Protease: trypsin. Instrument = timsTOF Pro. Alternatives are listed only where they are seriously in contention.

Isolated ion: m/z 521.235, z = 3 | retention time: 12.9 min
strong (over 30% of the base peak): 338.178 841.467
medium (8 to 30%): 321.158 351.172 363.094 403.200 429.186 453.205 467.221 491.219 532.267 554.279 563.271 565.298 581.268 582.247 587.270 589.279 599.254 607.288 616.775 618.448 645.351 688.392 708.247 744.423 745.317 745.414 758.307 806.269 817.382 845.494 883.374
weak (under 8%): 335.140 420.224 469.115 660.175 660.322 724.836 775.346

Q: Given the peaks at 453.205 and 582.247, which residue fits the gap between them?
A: The difference is 129.042, which corresponds to glutamate (E), residue mass 129.043.

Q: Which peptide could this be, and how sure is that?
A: DITHNVHYEN(+0.98)YR [99%]

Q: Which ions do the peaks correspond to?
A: 321.158 (y2-NH3); 338.178 (y2); 351.172 (internal-HNV); 453.205 (y3); 467.221 (b4); 491.219 (y7^2); 581.268 (b5); 582.247 (y4); 616.775 (y9^2); 745.317 (y5); 817.382 (b7)

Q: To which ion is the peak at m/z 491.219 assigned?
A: The signal at m/z 491.219 is annotated y7^2: the last 7 residues (VHYENYR), charge 2+.

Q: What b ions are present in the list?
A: b4, b5 and b7.

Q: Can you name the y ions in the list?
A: y2, y3, y4, y5, y7 and y9.

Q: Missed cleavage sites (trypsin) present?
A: No missed cleavages.